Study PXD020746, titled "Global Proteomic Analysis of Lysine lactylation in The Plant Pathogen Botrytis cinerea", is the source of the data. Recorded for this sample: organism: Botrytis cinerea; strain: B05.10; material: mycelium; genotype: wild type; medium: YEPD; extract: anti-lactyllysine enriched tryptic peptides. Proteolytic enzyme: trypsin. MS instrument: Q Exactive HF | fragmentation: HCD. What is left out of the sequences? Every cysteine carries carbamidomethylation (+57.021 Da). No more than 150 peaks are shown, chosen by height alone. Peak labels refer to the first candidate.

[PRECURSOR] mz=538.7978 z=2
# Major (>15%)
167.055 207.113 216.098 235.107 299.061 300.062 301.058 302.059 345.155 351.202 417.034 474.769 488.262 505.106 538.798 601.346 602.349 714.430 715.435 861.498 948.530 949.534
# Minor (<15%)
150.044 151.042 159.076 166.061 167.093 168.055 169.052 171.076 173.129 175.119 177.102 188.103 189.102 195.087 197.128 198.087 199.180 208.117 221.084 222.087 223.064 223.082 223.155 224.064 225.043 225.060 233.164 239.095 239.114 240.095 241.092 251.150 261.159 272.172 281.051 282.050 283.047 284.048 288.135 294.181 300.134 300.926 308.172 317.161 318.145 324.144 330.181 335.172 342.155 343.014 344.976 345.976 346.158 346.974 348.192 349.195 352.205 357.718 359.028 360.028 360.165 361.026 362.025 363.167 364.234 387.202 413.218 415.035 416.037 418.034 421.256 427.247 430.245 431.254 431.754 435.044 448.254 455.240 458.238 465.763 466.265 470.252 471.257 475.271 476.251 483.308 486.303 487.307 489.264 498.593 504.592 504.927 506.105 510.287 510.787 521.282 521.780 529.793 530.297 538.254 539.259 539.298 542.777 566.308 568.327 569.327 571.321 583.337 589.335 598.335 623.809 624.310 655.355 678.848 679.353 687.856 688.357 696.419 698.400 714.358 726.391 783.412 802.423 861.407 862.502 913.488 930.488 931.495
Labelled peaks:
- y_2 +FK, 294.181
- y_3 +G, 351.202
- y_4 +H, 488.262
- y_5 +L, 601.346
- y_6 +I, 714.430
- y_6++, 357.718
- y_7 +F, 861.498
- y_7++, 431.254
- y_8 +S, 948.530
- y_8++, 474.769
- y_9++ +A, 510.287
- b_3 +GAS, 216.098
- b_4 +F, 363.167
- b_5 +I, 476.251
- b_6 +L, 589.335
- b_7 +H, 726.391
- b_8 +G, 783.412
- b_9 +F, 930.488
- y_4-H2O, 470.252
- y_8-H2O++, 465.763
- b_3-H2O, 198.087
- b_4-H2O, 345.155
- b_5-H2O, 458.238
- b_6-H2O, 571.321
- a_3, 188.103
- a_4, 335.172
- a_5, 448.254
- a_7, 698.400
- precursor-H2O++, 529.793
- precursor++, 538.798
- AS internal, 159.076
- HG-CO internal, 167.093
- HG internal, 195.087
- SF-CO internal, 207.113
- LH-CO internal, 223.155
- FI-CO internal, 233.164
- SF internal, 235.107
- LH internal, 251.150
- FI internal, 261.159
- LHG internal, 308.172
- SFI-H2O internal, 330.181
- HGF internal, 342.155
- SFI internal, 348.192
- ILH internal, 364.234
- ILHG internal, 421.256
- LHGF internal, 455.240
- SF-CO internal 13C, 208.117
- b_4-H2O 13C, 346.158
- SFI internal 13C, 349.195
- y_3 13C, 352.205
- y_7++ 13C, 431.754
- y_8-H2O++ 13C, 466.265
- y_4-H2O 13C, 471.257
- y_8++ 13C, 475.271
- y_4 13C, 489.264
- y_9++ 13C, 510.787
- precursor-H2O++ 13C, 530.297
- precursor++ 13C, 539.298
- y_5 13C, 602.349
- y_6 13C, 715.435
- y_7 13C, 862.502
- b_9 13C, 931.495
- y_8 13C, 949.534
Proposed peptide: GASFILHGFK [99%]
PTMs: none; Precursor error: -0.4 ppm; Bonds covered: 9 of 9; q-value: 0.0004; Observed mass: 1075.581 Da; Residues the ladder does not order: none